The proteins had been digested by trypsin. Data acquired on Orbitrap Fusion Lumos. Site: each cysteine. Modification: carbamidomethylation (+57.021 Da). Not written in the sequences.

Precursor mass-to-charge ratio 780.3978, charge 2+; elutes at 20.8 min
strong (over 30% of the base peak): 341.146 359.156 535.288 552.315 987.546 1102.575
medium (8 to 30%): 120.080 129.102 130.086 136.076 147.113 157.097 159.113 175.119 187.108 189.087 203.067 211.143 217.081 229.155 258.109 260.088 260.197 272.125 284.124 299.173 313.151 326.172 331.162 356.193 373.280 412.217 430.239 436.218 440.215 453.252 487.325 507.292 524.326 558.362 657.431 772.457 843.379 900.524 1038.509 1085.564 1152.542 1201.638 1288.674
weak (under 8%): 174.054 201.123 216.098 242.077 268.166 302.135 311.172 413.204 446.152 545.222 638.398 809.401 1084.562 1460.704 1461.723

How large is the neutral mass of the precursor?
In daltons, 1558.781, from (m/z − 1.00728) × 2.

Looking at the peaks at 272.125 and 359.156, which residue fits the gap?
The gap comes to 87.031. The residue that fits is serine (S), residue mass 87.032.

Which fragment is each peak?
147.113 [y1 +K], 260.197 [y2 +I], 373.280 [y3 +I], 487.325 [y4 +N], 558.362 [y5 +A], 657.431 [y6 +V], 772.457 [y7 +D], 900.524 [y8 +Q], 987.546 [y9 +S], 1102.575 [y10 +D], 1201.638 [y11 +V], 1288.674 [y12 +S], 157.097 [b2 +VG], 272.125 [b3 +D], 359.156 [b4 +S], 130.086 [y1-NH3], 1084.562 [y10-H2O], 341.146 [b4-H2O], 440.215 [b5-H2O], 129.102 [a2], 331.162 [a4], 159.113 [int. SV-CO], 187.108 [int. SV], 203.067 [int. DS], 216.098 [int. SQ], 242.077 [int. GDS-H2O], 260.088 [int. GDS], 284.124 [int. DSV-H2O], 299.173 [int. ANI], 302.135 [int. DSV], 446.152 [int. DSQD]

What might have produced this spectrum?
VGDSVDSQDVANIIK - 99%

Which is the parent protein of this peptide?
Outer membrane protein assembly factor BamA (bamA, Q9KPW0), residues 50 to 64.

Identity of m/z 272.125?
The signal at m/z 272.125 is annotated b3: the first 3 residues (VGD), charge 1+.